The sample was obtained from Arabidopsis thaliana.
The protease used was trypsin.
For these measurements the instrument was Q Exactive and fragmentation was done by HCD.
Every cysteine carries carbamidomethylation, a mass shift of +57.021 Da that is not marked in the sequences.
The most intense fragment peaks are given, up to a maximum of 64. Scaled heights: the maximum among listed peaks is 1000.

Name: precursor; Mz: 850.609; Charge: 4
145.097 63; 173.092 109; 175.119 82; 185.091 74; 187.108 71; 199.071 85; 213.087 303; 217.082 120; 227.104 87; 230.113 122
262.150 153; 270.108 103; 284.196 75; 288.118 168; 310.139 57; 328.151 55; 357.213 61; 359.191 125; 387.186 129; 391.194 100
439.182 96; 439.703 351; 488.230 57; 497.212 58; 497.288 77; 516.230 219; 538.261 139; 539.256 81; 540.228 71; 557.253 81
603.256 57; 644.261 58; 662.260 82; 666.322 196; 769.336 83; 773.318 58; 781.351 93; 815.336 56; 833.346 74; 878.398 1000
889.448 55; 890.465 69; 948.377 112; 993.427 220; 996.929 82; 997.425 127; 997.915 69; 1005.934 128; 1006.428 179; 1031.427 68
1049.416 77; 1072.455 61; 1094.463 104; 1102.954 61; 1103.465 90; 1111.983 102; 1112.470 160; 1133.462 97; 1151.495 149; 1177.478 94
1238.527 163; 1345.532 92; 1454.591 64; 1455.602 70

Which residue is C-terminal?
R (arginine).

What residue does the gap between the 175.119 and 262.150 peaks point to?
Gap of 87.031 observed, consistent with residue mass 87.032 for serine (S).

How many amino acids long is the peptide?
It has 31 residues.

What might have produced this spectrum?
ATDVESTEDTQPDPETTQSESGTDPDQFESR 0.99

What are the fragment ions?
y_7 (878.398), y_7²⁺ (439.703), int(PD) (213.087), y_8 (993.427), b_5 (516.230), y_5 (666.322), y_18²⁺ iso1 (1006.428), b_3 (288.118), y_11 (1238.527), y_2 (262.150), y_10 (1151.495), y_4 (538.261), b_4 (387.186), y_18²⁺ (1005.934), y_18-NH3²⁺ (997.425), a_4 (359.191), int(TQ) (230.113), int(TD) (217.082), b_9 (948.377), b_2 (173.092), y_9 (1094.463), b_3-H2O (270.108), y_20²⁺ (1111.983), y_3 (391.194), int(PDPE) (439.182), b_11 (1177.478), y_6 (781.351), y_20-NH3²⁺ (1103.465), int(PE) (227.104), int(TD-H2O) (199.071), y_18-H2O²⁺ (996.929), y_1 (175.119), int(PETTQ) (557.253), b_10 (1049.416), int(PD-CO) (185.091), b_8 (833.346), int(PDPET) (540.228), y_13 iso1 (1455.602), b_10-H2O (1031.427), y_13 (1454.591), a_2 (145.097), y_20-H2O²⁺ (1102.954), y_8²⁺ (497.212), int(PDP) (310.139), a_5 (488.230), b_6 (603.256), b_8-H2O (815.336), int(PET) (328.151)

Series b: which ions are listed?
b2, b3, b4, b5, b6, b8, b9, b10 and b11.

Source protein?
(thale cress) hypothetical protein (At3g12345, A0A384KES6), residues 33 to 63 (other genes whose proteins hold it: 1).

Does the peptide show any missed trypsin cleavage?
Count: 0.